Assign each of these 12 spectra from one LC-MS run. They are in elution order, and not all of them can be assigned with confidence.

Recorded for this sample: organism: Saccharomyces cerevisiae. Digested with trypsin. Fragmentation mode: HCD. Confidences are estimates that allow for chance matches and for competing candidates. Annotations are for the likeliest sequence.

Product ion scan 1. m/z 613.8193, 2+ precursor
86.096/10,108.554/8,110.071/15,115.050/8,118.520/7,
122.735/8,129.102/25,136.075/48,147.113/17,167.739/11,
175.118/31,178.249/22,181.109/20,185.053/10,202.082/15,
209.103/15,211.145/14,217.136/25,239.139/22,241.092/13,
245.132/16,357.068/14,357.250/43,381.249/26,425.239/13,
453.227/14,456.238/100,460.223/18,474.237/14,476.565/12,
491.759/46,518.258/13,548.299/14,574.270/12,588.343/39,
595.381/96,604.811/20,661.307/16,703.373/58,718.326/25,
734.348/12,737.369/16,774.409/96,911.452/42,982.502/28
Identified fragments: 456.238 (y8 2+); 774.409 (y7); 703.373 (y6); 491.759 (y9 2+); 588.343 (y5); 175.118 (y1); 982.502 (y9); 217.136 (a2); 181.109 (internal AH-CO); 604.811 (precursor-H2O 2+); 245.132 (b2); 209.103 (internal AH); 110.071 (imm(H)); 453.227 (b4); 548.299 (y10 2+); 86.096 (imm(L/I))
Assignment: MLAHAN[+0.9840]AQTIR [98%]
Order taken from the database: A7-I10

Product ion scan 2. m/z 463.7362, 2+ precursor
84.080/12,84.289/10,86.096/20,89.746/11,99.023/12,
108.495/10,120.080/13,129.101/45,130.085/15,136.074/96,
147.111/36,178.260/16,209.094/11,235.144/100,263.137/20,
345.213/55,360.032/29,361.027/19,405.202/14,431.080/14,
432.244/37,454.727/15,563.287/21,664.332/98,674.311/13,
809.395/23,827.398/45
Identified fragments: 235.144 (a2); 664.332 (y6); 136.074 (imm(Y)); 345.213 (y3); 827.398 (y7); 129.101 (y1-H2O); 432.244 (y4); 147.111 (y1); 809.395 (y7-H2O); 563.287 (y5); 263.137 (b2); 454.727 (precursor-H2O 2+); 130.085 (y1-NH3); 405.202 (y7-H2O 2+); 84.080 (imm(K-NH3))
Assignment: VYTMSPTK [99%]
Order taken from the database: P6-T7

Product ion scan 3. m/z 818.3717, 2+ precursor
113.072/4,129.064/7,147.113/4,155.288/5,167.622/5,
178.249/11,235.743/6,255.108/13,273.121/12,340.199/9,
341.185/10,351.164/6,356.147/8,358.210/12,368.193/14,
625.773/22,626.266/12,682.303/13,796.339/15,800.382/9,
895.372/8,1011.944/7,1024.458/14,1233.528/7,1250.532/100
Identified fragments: 1250.532 (y10); 625.773 (y10 2+); 796.339 (y6); 1024.458 (y8); 368.193 (b5-H2O); 682.303 (y5); 255.108 (b4-H2O); 273.121 (b4); 356.147 (internal PEE); 1233.528 (y10-NH3); 129.064 (b2); 147.113 (y1)
Assignment: GAGSLPEEVNETC[+71.0371]MK [90%]

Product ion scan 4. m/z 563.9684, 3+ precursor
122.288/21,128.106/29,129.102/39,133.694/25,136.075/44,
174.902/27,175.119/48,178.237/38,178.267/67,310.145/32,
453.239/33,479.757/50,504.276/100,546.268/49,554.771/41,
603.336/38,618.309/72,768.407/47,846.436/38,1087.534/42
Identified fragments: 504.276 (y4); 618.309 (b5); 479.757 (b8 2+); 175.119 (y1); 1087.534 (b9); 603.336 (y5); 846.436 (y7); 128.106 (a1)
Assignment: [+42.0106]-LSTHHILNEVTIDR [35%] / another sequence or form [65%]

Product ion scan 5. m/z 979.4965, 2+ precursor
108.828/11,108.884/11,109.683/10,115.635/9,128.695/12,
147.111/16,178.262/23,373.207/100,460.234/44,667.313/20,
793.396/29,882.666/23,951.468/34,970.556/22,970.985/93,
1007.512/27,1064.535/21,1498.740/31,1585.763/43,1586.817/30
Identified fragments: 373.207 (y3); 970.985 (precursor-NH3 2+); 460.234 (y4); 1585.763 (b15); 951.468 (y9); 1498.740 (b14); 793.396 (y7); 1007.512 (b9); 1064.535 (y10); 667.313 (b6); 147.111 (y1)
Assignment: KGSKEDNLIASGYLSPEK with a sodium ion in place of a proton (+21.982 Da); the site is not settled [40%] / another sequence or form [60%]

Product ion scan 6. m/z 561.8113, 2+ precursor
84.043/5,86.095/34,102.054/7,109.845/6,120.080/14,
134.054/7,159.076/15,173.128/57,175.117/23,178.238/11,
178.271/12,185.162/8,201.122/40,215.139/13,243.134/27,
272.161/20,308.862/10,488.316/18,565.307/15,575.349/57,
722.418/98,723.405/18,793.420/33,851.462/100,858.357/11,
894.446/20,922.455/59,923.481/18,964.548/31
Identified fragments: 851.462 (y7); 722.418 (y6); 575.349 (y5); 86.095 (imm(L/I)); 964.548 (y8); 243.134 (internal IE); 175.117 (y1); 272.161 (b3); 488.316 (y4); 159.076 (b2); 120.080 (imm(F)); 215.139 (internal TI); 102.054 (imm(E)); 84.043 (imm(E-H2O))
Assignment: SAIEFSTIVR [99%]
Order taken from the database: S1-A2, T7-V9

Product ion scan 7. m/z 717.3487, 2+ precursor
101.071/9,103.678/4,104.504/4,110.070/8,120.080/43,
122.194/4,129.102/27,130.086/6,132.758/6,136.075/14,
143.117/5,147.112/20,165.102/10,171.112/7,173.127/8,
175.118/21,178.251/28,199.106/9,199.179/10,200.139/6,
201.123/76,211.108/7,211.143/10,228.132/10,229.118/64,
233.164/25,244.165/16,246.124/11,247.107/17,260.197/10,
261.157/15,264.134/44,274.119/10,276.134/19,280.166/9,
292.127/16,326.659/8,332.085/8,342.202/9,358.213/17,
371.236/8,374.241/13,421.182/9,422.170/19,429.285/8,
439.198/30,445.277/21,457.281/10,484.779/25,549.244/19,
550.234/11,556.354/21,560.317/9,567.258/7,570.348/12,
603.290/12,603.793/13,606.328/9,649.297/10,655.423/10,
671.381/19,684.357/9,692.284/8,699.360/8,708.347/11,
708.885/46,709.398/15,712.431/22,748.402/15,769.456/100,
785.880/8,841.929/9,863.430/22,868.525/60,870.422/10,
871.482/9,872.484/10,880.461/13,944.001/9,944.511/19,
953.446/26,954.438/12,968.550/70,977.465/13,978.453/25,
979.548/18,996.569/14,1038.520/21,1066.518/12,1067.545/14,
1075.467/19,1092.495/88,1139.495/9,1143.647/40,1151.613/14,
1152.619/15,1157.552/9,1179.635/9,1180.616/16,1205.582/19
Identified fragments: 1092.495 (y9); 201.123 (a2); 229.118 (b2); 129.102 (y1-H2O); 978.453 (y8); 863.430 (y7); 147.112 (y1); 1075.467 (y9-NH3); 1205.582 (y10); 748.402 (y6); 603.793 (y10 2+ 13C); 603.290 (y10 2+); 708.347 (precursor-H2O 2+); 260.197 (y2); 560.317 (y4); 342.202 (b3); 211.108 (b2-H2O); 130.086 (y1-NH3)
Assignment: DIINN[+0.9840]DSTNWIK [55%] / DIIN[+0.9840]NDSTNWIK [40%]
The fragments leave the site open.

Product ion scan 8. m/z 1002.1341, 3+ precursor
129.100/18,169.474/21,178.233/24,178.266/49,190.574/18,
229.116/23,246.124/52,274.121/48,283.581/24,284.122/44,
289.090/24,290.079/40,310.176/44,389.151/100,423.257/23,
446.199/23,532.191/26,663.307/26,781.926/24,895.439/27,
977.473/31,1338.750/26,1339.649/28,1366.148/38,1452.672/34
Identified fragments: 389.151 (b3); 246.124 (a2); 274.121 (b2); 310.176 (y2); 290.079 (internal C[+71.0371]D); 1366.148 (y22 2+); 977.473 (y16 2+); 895.439 (y7); 423.257 (y3); 129.100 (y1-H2O)
Assignment: VC[+71.0371]DIEYEQLC[+71.0371]NVDSKDIN[+0.9840]EDILYK [80%] / another sequence or form [20%]

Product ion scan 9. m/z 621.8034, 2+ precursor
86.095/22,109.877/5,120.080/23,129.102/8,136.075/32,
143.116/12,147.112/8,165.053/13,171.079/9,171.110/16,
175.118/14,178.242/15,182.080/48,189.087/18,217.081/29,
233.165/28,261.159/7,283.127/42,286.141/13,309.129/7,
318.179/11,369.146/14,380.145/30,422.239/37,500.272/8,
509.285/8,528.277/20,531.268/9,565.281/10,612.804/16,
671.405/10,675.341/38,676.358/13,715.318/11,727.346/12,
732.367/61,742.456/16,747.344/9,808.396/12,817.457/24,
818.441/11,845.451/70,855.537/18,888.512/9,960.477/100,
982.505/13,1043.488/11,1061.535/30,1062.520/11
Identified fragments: 960.477 (b8); 845.451 (b7); 732.367 (b6); 182.080 (y1); 283.127 (y2); 675.341 (b5); 136.075 (imm(Y)); 380.145 (y3-H2O); 1061.535 (b9); 217.081 (internal DT); 233.165 (internal IF-CO); 817.457 (a7); 120.080 (imm(F)); 86.095 (imm(L/I)); 528.277 (b4); 189.087 (internal DT-CO); 612.804 (precursor-H2O 2+); 286.141 (internal GLD); 715.318 (y6); 318.179 (internal IFG); 531.268 (b9 2+); 261.159 (internal IF)
Assignment: REEIFGLDTY [99%]
Order taken from the database: R1-I4

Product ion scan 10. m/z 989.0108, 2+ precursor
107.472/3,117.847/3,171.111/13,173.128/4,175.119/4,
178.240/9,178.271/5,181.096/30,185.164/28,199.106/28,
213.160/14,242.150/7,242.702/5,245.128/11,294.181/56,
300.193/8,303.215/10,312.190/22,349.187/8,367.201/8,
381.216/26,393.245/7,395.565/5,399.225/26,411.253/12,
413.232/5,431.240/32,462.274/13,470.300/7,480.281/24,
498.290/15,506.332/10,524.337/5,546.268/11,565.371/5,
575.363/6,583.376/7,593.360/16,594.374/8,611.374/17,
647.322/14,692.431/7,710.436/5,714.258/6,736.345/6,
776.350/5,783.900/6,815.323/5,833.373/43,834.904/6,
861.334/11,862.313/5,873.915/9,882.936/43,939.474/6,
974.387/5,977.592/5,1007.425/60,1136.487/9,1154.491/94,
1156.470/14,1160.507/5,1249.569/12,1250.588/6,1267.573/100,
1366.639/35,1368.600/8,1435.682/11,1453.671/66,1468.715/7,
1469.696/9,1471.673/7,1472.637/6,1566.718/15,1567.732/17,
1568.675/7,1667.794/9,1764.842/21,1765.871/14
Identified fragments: 1267.573 (y10); 1154.491 (y9); 1453.671 (y12); 1007.425 (y8); 294.181 (y2); 833.373 (y7); 882.936 (y15 2+); 1366.639 (y11); 431.240 (y3); 181.096 (internal PT-H2O); 199.106 (internal PT); 185.164 (a2); 399.225 (internal PTLS); 312.190 (internal LPT); 1764.842 (y15); 611.374 (b6); 593.360 (b6-H2O); 498.290 (internal PTLSV); 213.160 (b2); 647.322 (y5); 171.111 (internal PT-CO); 1249.569 (y10-H2O); 411.253 (b4); 546.268 (y4); 1435.682 (y12-H2O); 506.332 (b5-H2O); 873.915 (y15-H2O 2+); 1136.487 (y9-H2O); 1667.794 (y14); 300.193 (internal LSV); 583.376 (a6); 393.245 (b4-H2O); 692.431 (b7-H2O); 783.900 (y13 2+); 939.474 (y16 2+); 776.350 (y6); 413.232 (y3-H2O); 524.337 (b5); 710.436 (b7)
Assignment: VLPTLSVLFC[+71.0371]GETDHFK [40%] / another sequence or form [60%]

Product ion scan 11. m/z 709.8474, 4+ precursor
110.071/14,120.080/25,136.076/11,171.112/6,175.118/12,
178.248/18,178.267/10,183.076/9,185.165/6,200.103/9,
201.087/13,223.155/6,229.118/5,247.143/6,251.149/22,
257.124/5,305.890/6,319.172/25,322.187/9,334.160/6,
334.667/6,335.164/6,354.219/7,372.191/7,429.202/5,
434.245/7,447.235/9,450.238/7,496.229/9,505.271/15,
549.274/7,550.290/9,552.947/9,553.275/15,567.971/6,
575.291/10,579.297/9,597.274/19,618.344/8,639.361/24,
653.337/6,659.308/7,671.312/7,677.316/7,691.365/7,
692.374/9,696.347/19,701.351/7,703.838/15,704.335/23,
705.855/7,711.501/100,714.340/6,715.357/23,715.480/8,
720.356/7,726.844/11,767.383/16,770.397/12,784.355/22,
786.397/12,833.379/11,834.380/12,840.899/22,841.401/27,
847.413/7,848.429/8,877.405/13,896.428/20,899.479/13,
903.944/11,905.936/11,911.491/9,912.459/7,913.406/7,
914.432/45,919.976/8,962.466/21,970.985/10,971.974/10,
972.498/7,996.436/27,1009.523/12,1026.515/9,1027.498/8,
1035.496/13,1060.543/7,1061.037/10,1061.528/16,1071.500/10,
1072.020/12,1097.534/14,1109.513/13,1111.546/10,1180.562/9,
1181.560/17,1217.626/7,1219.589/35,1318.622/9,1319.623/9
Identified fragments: 914.432 (y15 2+); 841.401 (y14 2+ 13C); 996.436 (y8); 120.080 (imm(F)); 319.172 (y3); 704.335 (y6); 784.355 (y13 2+); 251.149 (b2); 840.899 (y14 2+); 962.466 (y16-NH3 2+); 896.428 (b8); 696.347 (b6); 597.274 (b5); 767.383 (b7); 703.838 (b12 2+); 110.071 (imm(H)); 1035.496 (y17 2+); 1109.513 (y9); 175.118 (y1); 834.380 (y7 13C); 1009.523 (b9); 905.936 (y15-NH3 2+); 833.379 (y7); 136.076 (imm(Y)); 970.985 (y16 2+); 575.291 (y5); 1111.546 (y19-H2O 2+); 496.229 (b4); 322.187 (internal IHA); 1180.562 (y10); 552.947 (b14 3+); 447.235 (y4); 659.308 (y11 2+); 912.459 (b16-NH3 2+); 714.340 (y18 3+); 223.155 (a2)
Assignment: HLNMTVAELFLDIHAIYEEQQGSR and a sodium ion in place of a proton (+21.982 Da), position not fixed by the fragments [90%]

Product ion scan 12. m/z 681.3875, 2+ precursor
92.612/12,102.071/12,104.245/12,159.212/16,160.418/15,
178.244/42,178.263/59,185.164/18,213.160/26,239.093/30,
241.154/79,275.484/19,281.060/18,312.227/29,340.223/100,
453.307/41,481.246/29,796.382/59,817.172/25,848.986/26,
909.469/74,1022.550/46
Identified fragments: 340.223 (b3); 241.154 (b2); 909.469 (y8); 796.382 (y7); 1022.550 (y9); 453.307 (b4); 481.246 (y4); 312.227 (a3); 213.160 (a2)
Assignment: [+27.9949]-VIVILTDVYGNK [40%] / another sequence or form [60%]